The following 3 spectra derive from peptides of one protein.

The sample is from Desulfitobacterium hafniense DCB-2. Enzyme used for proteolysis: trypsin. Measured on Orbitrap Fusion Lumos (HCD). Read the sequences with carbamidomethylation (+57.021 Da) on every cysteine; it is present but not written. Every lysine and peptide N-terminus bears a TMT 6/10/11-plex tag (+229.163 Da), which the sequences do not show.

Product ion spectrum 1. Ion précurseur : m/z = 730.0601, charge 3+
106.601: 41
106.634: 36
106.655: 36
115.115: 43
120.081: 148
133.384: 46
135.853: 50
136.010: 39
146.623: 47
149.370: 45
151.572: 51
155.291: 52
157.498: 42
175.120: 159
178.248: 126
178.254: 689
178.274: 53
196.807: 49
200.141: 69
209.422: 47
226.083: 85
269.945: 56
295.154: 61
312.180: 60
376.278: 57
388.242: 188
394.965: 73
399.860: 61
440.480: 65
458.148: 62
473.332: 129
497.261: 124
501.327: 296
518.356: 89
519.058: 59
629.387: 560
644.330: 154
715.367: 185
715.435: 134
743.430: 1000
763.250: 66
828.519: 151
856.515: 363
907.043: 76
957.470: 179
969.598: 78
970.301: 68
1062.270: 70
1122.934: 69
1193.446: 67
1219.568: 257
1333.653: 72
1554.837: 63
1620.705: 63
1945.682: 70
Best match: GTLQNLIFDNQAFANHR
Estimated confidence: very high, 99%
Explained peaks: [(120.08, "imm(F)"), (175.12, "y1"), (295.15, "y2-NH3"), (312.18, "y2"), (388.24, "b2"), (473.33, "a3"), (497.26, "y4"), (501.33, "b3"), (629.39, "b4"), (644.33, "y5"), (715.37, "y6"), (715.44, "a5"), (743.43, "b5"), (828.52, "a6"), (856.52, "b6"), (957.47, "y8"), (969.60, "b7"), (1219.57, "y10")]

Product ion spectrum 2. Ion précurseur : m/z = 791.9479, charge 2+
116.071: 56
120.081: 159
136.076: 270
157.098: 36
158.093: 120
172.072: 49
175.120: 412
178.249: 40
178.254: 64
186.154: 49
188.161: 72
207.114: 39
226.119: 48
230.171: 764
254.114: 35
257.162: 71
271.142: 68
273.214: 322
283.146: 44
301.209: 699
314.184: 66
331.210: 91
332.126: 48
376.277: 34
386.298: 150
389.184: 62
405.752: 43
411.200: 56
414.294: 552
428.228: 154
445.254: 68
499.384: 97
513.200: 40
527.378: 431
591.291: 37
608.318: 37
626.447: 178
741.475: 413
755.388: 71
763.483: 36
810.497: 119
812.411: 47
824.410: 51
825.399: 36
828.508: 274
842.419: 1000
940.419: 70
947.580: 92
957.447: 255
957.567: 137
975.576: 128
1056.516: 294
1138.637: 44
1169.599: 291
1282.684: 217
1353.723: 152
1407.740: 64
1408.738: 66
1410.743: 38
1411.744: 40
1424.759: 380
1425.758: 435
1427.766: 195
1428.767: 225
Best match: ALLVDSFYNGVR
Estimated confidence: very high, 99%
Explained peaks: [(120.08, "imm(F)"), (136.08, "imm(Y)"), (157.10, "internal GV"), (158.09, "y1-NH3"), (172.07, "internal NG"), (175.12, "y1"), (230.17, "whole tag"), (257.16, "y2-NH3"), (271.14, "internal NGV"), (273.21, "a1"), (301.21, "b1"), (314.18, "y3-NH3"), (331.21, "y3"), (386.30, "a2"), (414.29, "b2"), (428.23, "y4-NH3"), (445.25, "y4"), (499.38, "a3"), (513.20, "internal DSFY"), (527.38, "b3"), (591.29, "y5-NH3"), (608.32, "y5"), (626.45, "b4"), (741.48, "b5"), (755.39, "y6"), (810.50, "b6-H2O"), (824.41, "y7-H2O"), (825.40, "y7-NH3"), (828.51, "b6"), (842.42, "y7"), (940.42, "y8-NH3"), (947.58, "a7"), (957.45, "y8"), (957.57, "b7-H2O"), (975.58, "b7"), (1056.52, "y9"), (1138.64, "b8"), (1169.60, "y10"), (1282.68, "y11")]

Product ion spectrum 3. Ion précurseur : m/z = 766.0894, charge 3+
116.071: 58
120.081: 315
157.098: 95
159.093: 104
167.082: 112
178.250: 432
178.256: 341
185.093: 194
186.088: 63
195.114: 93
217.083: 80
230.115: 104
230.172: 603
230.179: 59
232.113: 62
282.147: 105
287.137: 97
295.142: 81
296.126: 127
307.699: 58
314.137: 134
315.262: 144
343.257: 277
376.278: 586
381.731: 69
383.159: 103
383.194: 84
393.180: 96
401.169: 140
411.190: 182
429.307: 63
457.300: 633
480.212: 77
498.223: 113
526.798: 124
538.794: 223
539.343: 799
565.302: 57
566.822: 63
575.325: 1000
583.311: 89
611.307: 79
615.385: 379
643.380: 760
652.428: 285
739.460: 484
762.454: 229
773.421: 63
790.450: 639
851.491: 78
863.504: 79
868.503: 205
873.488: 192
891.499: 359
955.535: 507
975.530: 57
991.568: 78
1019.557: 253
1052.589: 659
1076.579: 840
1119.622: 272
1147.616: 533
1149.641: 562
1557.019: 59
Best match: INWFTQGAPPSESLYK
Estimated confidence: very high, 99%
Explained peaks: [(120.08, "imm(F)"), (157.10, "internal PS-CO"), (159.09, "imm(W)"), (167.08, "internal PS-H2O"), (185.09, "internal PS"), (186.09, "internal QG"), (195.11, "internal PP"), (217.08, "internal SE"), (230.12, "internal TQ"), (230.17, "whole tag"), (282.15, "internal PPS"), (287.14, "internal TQG"), (296.13, "internal PSE-H2O"), (314.14, "internal PSE"), (315.26, "a1"), (343.26, "b1"), (376.28, "y1"), (401.17, "internal PSES"), (411.19, "internal PPSE"), (429.31, "a2"), (457.30, "b2"), (498.22, "internal PPSES"), (526.80, "y7^2+"), (539.34, "y2"), (575.33, "y8^2+"), (611.31, "internal PPSESL"), (615.39, "a3"), (643.38, "b3"), (652.43, "y3"), (739.46, "y4"), (762.45, "a4"), (773.42, "b4-NH3"), (790.45, "b4"), (863.50, "a5"), (868.50, "y5"), (873.49, "b5-H2O"), (891.50, "b5"), (955.54, "y6"), (991.57, "a6"), (1019.56, "b6"), (1052.59, "y7"), (1076.58, "b7"), (1119.62, "a8"), (1147.62, "b8"), (1149.64, "y8")]

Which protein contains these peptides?
4Fe-4S ferredoxin iron-sulfur binding domain protein (Dhaf_2122, B8FS20).

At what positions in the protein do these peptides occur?
INWFTQGAPPSESLYK (17-32), ALLVDSFYNGVR (81-92), GTLQNLIFDNQAFANHR (370-386).

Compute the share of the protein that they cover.
45 of 421 residues, which is 11%.